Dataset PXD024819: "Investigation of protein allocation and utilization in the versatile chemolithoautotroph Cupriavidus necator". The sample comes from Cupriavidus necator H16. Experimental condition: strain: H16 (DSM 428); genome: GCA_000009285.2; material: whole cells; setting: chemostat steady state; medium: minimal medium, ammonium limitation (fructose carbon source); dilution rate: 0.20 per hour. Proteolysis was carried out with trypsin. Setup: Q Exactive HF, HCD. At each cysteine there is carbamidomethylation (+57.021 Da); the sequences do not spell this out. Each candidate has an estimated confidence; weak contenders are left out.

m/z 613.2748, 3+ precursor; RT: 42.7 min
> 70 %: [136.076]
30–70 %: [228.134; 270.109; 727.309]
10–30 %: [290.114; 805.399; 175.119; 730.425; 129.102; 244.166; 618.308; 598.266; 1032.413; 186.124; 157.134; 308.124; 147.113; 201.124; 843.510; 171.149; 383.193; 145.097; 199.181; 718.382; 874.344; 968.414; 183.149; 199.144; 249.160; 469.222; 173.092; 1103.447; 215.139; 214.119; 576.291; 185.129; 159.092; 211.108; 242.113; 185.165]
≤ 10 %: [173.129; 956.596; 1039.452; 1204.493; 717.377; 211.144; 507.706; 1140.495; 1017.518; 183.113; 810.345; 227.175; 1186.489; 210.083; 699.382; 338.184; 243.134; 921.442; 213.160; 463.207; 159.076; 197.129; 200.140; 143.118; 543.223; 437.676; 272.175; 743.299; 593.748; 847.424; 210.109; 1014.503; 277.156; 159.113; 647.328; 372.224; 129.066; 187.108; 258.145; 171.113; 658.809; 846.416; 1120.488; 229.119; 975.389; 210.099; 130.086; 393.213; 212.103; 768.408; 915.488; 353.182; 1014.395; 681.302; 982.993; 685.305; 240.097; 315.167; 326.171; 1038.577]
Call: GSYLNVTAGTM[Oxidation]EEMYR (high, 99%)
Modified residues: oxidation on M11 | Mass error: +0.2 ppm | Matched intensity: 33% | Order not fixed by the main ion series: G1-Y3, L4-V6
Fragment annotation: 136.076 [Imm-Y], 175.119 [y1], 290.114 [b3-H2O], 308.124 [b3], 315.167 [int. NVT], 338.184 [y2], 437.676 [y6^2+], 469.222 [y3], 507.706 [y8-H2O^2+], 543.223 [y9-H2O^2+], 593.748 [y10-H2O^2+], 598.266 [y4], 727.309 [y5], 810.345 [y6-CH4SO], 874.344 [y6], 968.414 [y8-CH4SO], 975.389 [y7], 1014.395 [y8-H2O], 1032.413 [y8], 1039.452 [y9-CH4SO], 1103.447 [y9], 1140.495 [y10-CH4SO], 1186.489 [y10-H2O], 1204.493 [y10]